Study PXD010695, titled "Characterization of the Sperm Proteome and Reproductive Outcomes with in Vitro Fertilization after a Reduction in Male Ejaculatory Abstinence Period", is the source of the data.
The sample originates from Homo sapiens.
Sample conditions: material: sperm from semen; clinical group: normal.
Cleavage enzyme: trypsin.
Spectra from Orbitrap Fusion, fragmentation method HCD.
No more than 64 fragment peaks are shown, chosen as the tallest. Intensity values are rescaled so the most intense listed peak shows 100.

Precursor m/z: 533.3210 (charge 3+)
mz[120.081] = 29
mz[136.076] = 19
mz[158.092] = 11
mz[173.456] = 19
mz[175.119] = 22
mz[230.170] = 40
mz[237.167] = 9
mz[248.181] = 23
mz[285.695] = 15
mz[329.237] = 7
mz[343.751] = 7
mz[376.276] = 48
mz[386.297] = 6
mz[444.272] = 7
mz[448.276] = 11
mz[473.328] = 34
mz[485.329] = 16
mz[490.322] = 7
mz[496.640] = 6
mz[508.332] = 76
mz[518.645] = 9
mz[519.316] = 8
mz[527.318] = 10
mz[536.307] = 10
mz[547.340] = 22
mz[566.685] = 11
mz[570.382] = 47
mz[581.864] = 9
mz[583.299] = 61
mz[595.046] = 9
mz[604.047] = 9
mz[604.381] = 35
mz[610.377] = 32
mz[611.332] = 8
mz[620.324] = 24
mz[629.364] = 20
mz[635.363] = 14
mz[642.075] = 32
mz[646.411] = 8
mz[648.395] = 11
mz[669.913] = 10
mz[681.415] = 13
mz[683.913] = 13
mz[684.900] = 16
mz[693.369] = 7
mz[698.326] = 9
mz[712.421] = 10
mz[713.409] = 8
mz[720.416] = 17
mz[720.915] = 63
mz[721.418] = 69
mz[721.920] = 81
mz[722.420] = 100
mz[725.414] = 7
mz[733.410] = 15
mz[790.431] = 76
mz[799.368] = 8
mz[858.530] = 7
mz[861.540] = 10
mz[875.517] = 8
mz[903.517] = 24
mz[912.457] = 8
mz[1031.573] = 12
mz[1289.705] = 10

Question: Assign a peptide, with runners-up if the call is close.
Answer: [TMT6plex]-VK[TMT6plex]LTDFGFGR 0.99

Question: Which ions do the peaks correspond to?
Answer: 120.081 = imm F | 158.092 = y1-NH3 | 175.119 = y1 | 230.170 = intact tag | 329.237 = b1 | 343.751 = b2^2 | 508.332 = b5^2 | 527.318 = precursor-H2O^3 | 581.864 = b6^2 | 583.299 = y5 | 610.377 = b7^2 | 635.363 = y9^2 | 683.913 = b8^2 | 698.326 = y6 | 712.421 = b9^2 | 799.368 = y7 | 912.457 = y8

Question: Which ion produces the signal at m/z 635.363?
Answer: m/z 635.363: y9^2, the last 9 residues (KLTDFGFGR), charge 2+.